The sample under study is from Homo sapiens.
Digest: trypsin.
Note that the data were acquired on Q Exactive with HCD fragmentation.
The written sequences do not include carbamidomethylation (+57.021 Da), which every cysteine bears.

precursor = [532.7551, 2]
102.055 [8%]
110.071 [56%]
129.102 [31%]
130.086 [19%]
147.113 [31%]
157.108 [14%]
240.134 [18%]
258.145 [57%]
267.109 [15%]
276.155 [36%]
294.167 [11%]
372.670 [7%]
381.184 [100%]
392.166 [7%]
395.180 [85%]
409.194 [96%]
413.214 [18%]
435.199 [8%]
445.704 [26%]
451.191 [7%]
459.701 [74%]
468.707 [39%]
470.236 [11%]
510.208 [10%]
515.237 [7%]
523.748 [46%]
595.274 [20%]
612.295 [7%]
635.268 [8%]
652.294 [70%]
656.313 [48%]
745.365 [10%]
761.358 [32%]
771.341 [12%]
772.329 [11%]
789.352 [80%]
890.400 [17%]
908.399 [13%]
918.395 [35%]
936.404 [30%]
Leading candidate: RHDWGHEK [99%]
Modifications: none; Calculated mass: 1063.4948 Da; Precursor mass error: +0.8 ppm; Matched intensity: 78%; Bond coverage: 7 of 7; Source protein: Kininogen-1 (KNG1, P01042); Residues: 428-435
Fragment ions: 409.19 [b_3]; 395.18 [b_6^2]; 789.35 [b_6]; 459.70 [b_7^2]; 652.29 [b_5]; 258.15 [y_2-18]; 110.07 [immonium H]; 656.31 [y_5]; 523.75 [prec-18^2]; 276.16 [y_2]; 918.40 [b_7]; 761.36 [a_6]; 147.11 [y_1]; 129.10 [y_1-18]; 595.27 [b_4]; 130.09 [y_1-17]; 413.21 [y_3]; 890.40 [a_7]; 267.11 [internal-HE]; 908.40 [y_7]; 771.34 [y_6]; 294.17 [b_2]; 772.33 [b_6-17]; 470.24 [y_4]; 510.21 [internal-WGHE]; 102.06 [immonium E]; 635.27 [b_5-17]; 392.17 [b_3-17]; 451.19 [b_7-17^2]